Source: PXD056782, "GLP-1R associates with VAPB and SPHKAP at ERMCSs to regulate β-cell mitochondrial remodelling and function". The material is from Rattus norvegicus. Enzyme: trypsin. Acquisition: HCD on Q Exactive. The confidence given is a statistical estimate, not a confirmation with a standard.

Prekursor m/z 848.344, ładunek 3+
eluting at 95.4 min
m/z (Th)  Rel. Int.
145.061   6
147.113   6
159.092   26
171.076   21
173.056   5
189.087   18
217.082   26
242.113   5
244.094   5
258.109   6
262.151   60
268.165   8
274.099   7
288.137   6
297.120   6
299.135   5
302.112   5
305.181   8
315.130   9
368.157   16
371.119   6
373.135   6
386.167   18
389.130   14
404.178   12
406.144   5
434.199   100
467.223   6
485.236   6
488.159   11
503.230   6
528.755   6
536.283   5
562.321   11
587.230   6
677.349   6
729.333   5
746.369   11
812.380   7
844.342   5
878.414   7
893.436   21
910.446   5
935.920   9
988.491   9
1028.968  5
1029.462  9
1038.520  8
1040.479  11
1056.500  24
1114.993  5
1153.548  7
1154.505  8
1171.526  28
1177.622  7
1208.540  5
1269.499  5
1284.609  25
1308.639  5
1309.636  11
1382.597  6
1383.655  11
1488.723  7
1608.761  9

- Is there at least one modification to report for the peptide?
  Yes, report phosphorylation on S15.

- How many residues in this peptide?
  Residues: 21.

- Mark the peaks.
    147.11 y1
  305.18 y3
  562.32 y5
  677.35 y6
  844.34 y7
  1269.50 y10
  1382.60 y11
  217.08 b2
  274.10 b3
  389.13 b4
  746.37 y7-H3PO4
  893.44 y8-H3PO4
  1056.50 y9-H3PO4
  528.76 y9-H3PO4++
  1171.53 y10-H3PO4
  1284.61 y11-H3PO4
  1383.66 y12-H3PO4
  878.41 y15-H3PO4++
  935.92 y16-H3PO4++
  1028.97 y17-H3PO4++
  1114.99 y19-H3PO4++
  371.12 b4-H2O
  189.09 a2
  373.14 internal DQE
  488.16 internal DDQE
  159.09 imm(W)
  1029.46 y17-H3PO4++ M+1

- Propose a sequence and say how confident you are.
  1. TDGDWDDQEVLDYFS[Phospho]DKESAK [99%]

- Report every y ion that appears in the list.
  y1, y3, y5, y6, y7, y10 and y11.

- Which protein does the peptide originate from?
  Mitochondrial fission regulator (Q7TP73), residues 512 to 532; number of other genes with the same peptide: 1.